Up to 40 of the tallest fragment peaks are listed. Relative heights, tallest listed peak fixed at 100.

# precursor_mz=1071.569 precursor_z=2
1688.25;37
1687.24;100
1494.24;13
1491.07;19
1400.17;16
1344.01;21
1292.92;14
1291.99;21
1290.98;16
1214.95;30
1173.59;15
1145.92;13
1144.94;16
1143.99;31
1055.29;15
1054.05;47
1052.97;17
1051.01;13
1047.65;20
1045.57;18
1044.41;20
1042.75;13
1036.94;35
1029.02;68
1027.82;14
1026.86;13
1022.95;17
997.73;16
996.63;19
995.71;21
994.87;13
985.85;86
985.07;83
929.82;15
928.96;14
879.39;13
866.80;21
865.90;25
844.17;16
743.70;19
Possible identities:
1. QVEVPVFEAGTELSPVEIAK (0.90)
Modifications: none
Molecular formula: C97H156N22O32
Calculated mass: 2141.1256 Da
Intensity explained: 36%
Cleavages seen: 7 of 19
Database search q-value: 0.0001
Measured neutral mass: 2141.123 Da
Order not fixed by the main ion series: Q1-V4, P5-V6, G10-T11, E12-L13, S14-K20
Assignments: y7 743.70 | y16 2+ 844.17 | y9 985.85 | y11 1143.99 | y11 isotope 1144.94 | y12 1214.95 | y13 1344.01 | y14 1491.07 | y16 1687.24 | y16 isotope 1688.25

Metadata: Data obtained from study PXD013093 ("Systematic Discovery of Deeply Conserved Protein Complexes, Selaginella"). organism=Selaginella moellendorffii. Sample details: run type: fraction series; material: green tissue; extract: native protein extract, size exclusion chromatography; fraction: SEC fraction 26. The enzyme used for digestion was trypsin. These spectra were measured on Orbitrap Fusion Lumos. The fragment scans are low resolution (about ±0.5 m/z).